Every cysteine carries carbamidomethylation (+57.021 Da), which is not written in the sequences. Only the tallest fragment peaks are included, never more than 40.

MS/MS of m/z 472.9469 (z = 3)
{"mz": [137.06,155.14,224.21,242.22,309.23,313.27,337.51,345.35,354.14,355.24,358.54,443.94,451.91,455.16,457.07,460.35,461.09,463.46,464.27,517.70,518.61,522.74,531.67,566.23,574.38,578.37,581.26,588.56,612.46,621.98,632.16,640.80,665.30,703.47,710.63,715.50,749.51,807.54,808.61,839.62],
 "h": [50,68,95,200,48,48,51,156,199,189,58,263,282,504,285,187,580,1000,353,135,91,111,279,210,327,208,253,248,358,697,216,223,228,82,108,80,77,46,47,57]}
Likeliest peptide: SSTR(+10)K(+8)EELLISK(+8) (confidence 0.99)
Monoisotopic mass: 1415.8194 Da | Mass error: -0.4 ppm | Matched intensity: 36% | Cleavages seen: 8 of 11 | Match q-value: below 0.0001 | Taxon: Staphylococcus aureus | Precursor neutral mass: 1415.819 Da | Residues whose order the peaks leave open: T3-K5
Assignments:
mz,ion
621.98,y(10)++
531.67,b(9)++
581.26,y(5)
588.56,b(10)++
665.30,y(11)++
632.16,b(11)++
578.37,b(5)
242.22,y(2)
354.14,b(6)++
345.35,b(6)-H2O++
522.74,b(9)-H2O++
710.63,y(6)
224.21,y(2)-H2O
155.14,y(1)
839.62,y(7)
137.06,y(1)-H2O

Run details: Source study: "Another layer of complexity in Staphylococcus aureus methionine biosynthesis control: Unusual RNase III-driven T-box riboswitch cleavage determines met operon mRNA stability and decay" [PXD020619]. Sample: Staphylococcus aureus subsp. aureus str. Newman. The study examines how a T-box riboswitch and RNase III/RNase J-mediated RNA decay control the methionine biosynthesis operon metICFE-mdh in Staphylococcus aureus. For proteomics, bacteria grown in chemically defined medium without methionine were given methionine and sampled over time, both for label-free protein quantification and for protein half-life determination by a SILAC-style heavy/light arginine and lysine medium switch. Sample conditions: strain: Newman; material: cells; medium: chemically defined medium without methionine; treatment: methionine addition after methionine deprivation; dose: 10 mM methionine. Cleaved with trypsin. Fragment masses are of low resolution, good to about 0.5 m/z.